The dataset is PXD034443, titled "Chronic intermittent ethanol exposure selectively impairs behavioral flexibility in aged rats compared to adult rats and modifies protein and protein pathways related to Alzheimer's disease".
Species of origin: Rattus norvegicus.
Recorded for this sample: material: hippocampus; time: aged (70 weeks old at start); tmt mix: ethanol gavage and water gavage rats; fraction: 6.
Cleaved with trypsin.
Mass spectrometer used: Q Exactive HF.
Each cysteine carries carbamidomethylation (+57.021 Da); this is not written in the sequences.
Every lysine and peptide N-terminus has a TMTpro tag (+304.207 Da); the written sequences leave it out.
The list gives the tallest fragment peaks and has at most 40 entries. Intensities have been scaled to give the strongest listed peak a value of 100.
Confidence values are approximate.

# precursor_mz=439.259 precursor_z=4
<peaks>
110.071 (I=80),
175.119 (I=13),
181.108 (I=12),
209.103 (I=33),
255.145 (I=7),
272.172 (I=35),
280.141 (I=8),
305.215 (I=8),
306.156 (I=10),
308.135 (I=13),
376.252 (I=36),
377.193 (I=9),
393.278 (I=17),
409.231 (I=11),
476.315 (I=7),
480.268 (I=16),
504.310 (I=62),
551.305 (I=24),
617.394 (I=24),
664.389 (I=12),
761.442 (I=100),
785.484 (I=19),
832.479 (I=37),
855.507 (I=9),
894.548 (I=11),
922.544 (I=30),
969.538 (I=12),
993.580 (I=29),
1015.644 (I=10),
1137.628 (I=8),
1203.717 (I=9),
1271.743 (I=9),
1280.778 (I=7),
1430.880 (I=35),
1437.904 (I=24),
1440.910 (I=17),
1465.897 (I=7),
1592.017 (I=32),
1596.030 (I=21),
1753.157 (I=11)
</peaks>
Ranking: {"AQLPAHAPLAAHPR": 0.99}
Modifications: only the fixed ones | Chemical formula: C73[13C]7H129N23[15N]2O19 | Cleavages seen: 12 of 13 | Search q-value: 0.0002 | Protein: Stromal interaction molecule 2 (Stim2, A0A8I6A6S4) | Position in protein: 603-616 | Protein's organism: Rattus norvegicus | Measured neutral mass: 1753.007 Da | Residues the ladder does not order: P4-A5
What each peak is:
* 110.071 = imm. H
* 175.119 = y1
* 181.108 = int AH-CO
* 209.103 = int AH
* 255.145 = y2-NH3
* 272.172 = y2
* 280.141 = int AHA
* 305.215 = intact tag
* 306.156 = int PAH
* 376.252 = b1
* 377.193 = int PAHA
* 409.231 = y3
* 476.315 = a2
* 480.268 = y4
* 504.310 = b2
* 551.305 = y5
* 617.394 = b3
* 664.389 = y6
* 761.442 = y7
* 785.484 = b5
* 832.479 = y8
* 894.548 = a6
* 922.544 = b6
* 969.538 = y9
* 993.580 = b7
* 1137.628 = y11
* 1203.717 = b9